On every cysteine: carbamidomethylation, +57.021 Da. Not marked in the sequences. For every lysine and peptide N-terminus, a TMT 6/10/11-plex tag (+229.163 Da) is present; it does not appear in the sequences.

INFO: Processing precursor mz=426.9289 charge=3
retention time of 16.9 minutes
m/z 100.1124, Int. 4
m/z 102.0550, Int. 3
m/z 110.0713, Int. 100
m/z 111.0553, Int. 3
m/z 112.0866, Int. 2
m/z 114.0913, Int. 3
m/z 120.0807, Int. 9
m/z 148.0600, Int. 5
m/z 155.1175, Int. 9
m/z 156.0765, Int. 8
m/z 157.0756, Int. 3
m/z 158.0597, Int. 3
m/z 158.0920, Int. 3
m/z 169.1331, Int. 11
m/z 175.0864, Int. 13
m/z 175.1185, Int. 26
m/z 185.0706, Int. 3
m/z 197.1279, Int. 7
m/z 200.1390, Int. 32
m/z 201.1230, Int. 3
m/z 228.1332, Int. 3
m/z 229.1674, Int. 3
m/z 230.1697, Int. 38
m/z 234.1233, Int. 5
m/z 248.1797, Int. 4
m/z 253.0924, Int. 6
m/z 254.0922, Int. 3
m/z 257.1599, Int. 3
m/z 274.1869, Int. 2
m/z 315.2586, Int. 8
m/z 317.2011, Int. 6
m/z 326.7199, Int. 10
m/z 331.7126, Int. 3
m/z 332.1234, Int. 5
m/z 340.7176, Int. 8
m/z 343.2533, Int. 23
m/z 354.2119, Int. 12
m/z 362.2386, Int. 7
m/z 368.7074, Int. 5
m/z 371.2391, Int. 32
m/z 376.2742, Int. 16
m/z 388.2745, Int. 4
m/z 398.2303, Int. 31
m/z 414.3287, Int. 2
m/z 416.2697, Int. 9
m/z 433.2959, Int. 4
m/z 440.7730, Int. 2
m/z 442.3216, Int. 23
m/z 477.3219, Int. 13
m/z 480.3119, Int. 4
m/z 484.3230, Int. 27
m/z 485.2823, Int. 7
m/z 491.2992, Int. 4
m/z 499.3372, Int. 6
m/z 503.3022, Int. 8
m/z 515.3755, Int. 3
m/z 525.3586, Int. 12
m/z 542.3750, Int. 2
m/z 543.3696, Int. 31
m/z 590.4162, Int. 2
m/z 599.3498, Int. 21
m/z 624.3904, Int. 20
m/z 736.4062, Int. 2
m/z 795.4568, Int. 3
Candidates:
* IVTHDIPVR, probability 0.99
Precursor error: -0.8 ppm
Cleavages seen: 8 of 8
Measured neutral mass: 1277.765 Da
Order not shown by the fragments: none
Ion assignments:
m/z 100.1124, Int. 4 = unknown
m/z 102.0550, Int. 3 = unknown
m/z 110.0713, Int. 100 = H immonium
m/z 111.0553, Int. 3 = unknown
m/z 112.0866, Int. 2 = R-NH3 immonium
m/z 114.0913, Int. 3 = unknown
m/z 120.0807, Int. 9 = unknown
m/z 148.0600, Int. 5 = unknown
m/z 155.1175, Int. 9 = unknown
m/z 156.0765, Int. 8 = unknown
m/z 157.0756, Int. 3 = unknown
m/z 158.0597, Int. 3 = unknown
m/z 158.0920, Int. 3 = y1-NH3
m/z 169.1331, Int. 11 = int(PV-CO)
m/z 175.0864, Int. 13 = unknown
m/z 175.1185, Int. 26 = y1
m/z 185.0706, Int. 3 = unknown
m/z 197.1279, Int. 7 = int(PV)
m/z 200.1390, Int. 32 = unknown
m/z 201.1230, Int. 3 = int(VT)
m/z 228.1332, Int. 3 = unknown
m/z 229.1674, Int. 3 = unknown
m/z 230.1697, Int. 38 = intact tag
m/z 234.1233, Int. 5 = unknown
m/z 248.1797, Int. 4 = unknown
m/z 253.0924, Int. 6 = int(HD)
m/z 254.0922, Int. 3 = unknown
m/z 257.1599, Int. 3 = y2-NH3
m/z 274.1869, Int. 2 = y2
m/z 315.2586, Int. 8 = a1
m/z 317.2011, Int. 6 = unknown
m/z 326.7199, Int. 10 = unknown
m/z 331.7126, Int. 3 = b4-H2O++
m/z 332.1234, Int. 5 = unknown
m/z 340.7176, Int. 8 = b4++
m/z 343.2533, Int. 23 = b1
m/z 354.2119, Int. 12 = y3-NH3
m/z 362.2386, Int. 7 = unknown
m/z 368.7074, Int. 5 = y6++
m/z 371.2391, Int. 32 = y3
m/z 376.2742, Int. 16 = unknown
m/z 388.2745, Int. 4 = unknown
m/z 398.2303, Int. 31 = b5++
m/z 414.3287, Int. 2 = a2
m/z 416.2697, Int. 9 = unknown
m/z 433.2959, Int. 4 = unknown
m/z 440.7730, Int. 2 = unknown
m/z 442.3216, Int. 23 = b2
m/z 477.3219, Int. 13 = unknown
m/z 480.3119, Int. 4 = unknown
m/z 484.3230, Int. 27 = y4
m/z 485.2823, Int. 7 = unknown
m/z 491.2992, Int. 4 = unknown
m/z 499.3372, Int. 6 = unknown
m/z 503.3022, Int. 8 = b7++
m/z 515.3755, Int. 3 = a3
m/z 525.3586, Int. 12 = b3-H2O
m/z 542.3750, Int. 2 = unknown
m/z 543.3696, Int. 31 = b3
m/z 590.4162, Int. 2 = unknown
m/z 599.3498, Int. 21 = y5
m/z 624.3904, Int. 20 = unknown
m/z 736.4062, Int. 2 = y6
m/z 795.4568, Int. 3 = b5

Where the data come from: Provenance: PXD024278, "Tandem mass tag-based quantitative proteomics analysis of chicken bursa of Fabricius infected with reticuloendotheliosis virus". Derived from Gallus gallus. Sample conditions: strain: specific-pathogen-free chicken; material: bursa of Fabricius; fraction: 5. Proteins were cut into peptides with trypsin. The mass spectrometer used was Q Exactive Plus, with HCD as the fragmentation method.